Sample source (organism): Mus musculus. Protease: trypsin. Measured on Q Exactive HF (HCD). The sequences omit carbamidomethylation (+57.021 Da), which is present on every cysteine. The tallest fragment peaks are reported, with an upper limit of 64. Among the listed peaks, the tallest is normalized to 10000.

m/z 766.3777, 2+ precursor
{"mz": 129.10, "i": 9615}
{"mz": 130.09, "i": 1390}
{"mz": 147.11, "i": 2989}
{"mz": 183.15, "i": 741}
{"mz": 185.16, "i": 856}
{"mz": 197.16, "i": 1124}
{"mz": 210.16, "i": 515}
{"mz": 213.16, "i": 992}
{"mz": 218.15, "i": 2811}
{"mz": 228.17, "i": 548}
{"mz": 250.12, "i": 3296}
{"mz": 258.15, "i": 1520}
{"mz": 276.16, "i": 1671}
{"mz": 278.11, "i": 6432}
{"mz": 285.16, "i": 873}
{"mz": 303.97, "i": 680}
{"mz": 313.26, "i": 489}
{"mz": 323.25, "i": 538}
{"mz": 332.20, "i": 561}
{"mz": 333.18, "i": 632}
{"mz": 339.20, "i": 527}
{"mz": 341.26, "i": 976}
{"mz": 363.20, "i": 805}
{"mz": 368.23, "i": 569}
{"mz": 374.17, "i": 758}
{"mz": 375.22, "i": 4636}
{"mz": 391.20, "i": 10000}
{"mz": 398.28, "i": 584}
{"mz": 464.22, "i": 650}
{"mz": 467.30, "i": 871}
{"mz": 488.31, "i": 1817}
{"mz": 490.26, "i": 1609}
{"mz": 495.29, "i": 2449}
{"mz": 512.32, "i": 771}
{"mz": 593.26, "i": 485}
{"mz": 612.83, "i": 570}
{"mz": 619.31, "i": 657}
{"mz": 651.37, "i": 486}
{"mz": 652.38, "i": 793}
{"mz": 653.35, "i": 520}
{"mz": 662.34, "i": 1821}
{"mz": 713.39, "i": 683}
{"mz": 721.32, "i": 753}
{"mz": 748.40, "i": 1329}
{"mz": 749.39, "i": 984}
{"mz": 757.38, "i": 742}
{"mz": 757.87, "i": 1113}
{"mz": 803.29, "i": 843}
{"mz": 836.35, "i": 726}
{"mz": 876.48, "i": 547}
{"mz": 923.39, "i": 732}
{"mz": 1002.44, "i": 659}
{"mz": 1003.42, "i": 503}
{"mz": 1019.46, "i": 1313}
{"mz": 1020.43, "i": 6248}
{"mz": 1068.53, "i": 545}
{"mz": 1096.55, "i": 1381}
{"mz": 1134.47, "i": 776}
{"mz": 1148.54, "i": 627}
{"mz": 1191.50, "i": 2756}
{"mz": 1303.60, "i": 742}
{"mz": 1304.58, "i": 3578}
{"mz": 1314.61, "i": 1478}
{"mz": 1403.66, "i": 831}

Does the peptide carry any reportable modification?
Yes: deamidation on N12.

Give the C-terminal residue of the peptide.
K (lysine).

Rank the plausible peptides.
KVLGNPSNEEMN(deam)AK, secure, 98%

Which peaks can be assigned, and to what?
y1-H2O+ (129.10); y1-NH3+ (130.09); y1+ (147.11); b2-H2O+ (210.16); y2+ (218.15); b2+ (228.17); int. LGN (285.16); a3+ (313.26); b3-H2O+ (323.25); y3+ (333.18); b3+ (341.26); b4+ (398.28); y4+ (464.22); b5-NH3+ (495.29); b5+ (512.32); y5+ (593.26); precursor-H2O++ (757.38); precursor-NH3++ (757.87); y7+ (836.35); y8+ (923.39); y9+ (1020.43); b10+ (1068.53); y10+ (1134.47); y11+ (1191.50); y12+ (1304.58); b12+ (1314.61); y13+ (1403.66)

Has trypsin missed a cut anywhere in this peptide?
Missed cleavages: 1; C-terminal to K1.